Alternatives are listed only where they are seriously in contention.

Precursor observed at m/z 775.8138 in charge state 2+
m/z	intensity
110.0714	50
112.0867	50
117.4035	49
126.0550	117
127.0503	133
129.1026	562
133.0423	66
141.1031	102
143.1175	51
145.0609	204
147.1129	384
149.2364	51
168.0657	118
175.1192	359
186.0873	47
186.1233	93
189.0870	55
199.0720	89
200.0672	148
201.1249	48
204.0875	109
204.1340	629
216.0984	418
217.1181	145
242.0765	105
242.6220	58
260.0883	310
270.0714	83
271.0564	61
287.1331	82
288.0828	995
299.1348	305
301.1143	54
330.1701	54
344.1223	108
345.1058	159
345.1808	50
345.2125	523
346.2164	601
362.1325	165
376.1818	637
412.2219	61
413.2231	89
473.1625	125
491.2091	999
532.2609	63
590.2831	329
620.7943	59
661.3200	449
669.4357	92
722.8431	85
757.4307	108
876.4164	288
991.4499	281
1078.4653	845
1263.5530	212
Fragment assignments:
- 147.11: y1+
- 204.13: y2+
- 376.18: y4+
- 491.21: y5+
- 590.28: y6+
- 661.32: y7+
- 876.42: y9+
- 991.45: y10+
- 1078.47: y11+
- 1263.55: y13+
- 288.08: b2+
- 345.11: b3+
- 473.16: b4+
- 129.10: y1-H2O+
- 186.12: y2-H2O+
- 270.07: b2-H2O+
- 145.06: a1+
- 260.09: a2+
- 186.09: internal GQ
- 216.10: internal QS
- 287.13: internal SQA
- 301.11: internal DGQ
ID: [+57.0215]-DDGQSDSQAVDGDGK
Reliability: 0.55
Alternatives: DD[+57.0215]GQSDSQAVDGDGK (0.10); D[+57.0215]DGQSDSQAVDGDGK (0.10)
Same sequence; the site is what is uncertain.

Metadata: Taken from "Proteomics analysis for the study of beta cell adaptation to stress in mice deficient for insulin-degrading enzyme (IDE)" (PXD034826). The sample analysed here came from Mus musculus. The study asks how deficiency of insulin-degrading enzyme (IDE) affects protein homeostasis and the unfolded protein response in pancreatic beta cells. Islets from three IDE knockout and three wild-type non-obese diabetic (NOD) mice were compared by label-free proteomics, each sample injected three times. Conditions of this sample: strain: NOD; material: pancreatic islets. Digestion of the proteins employed trypsin. Run on timsTOF. The software merged each recognised isotope cluster into one peak at charge 1.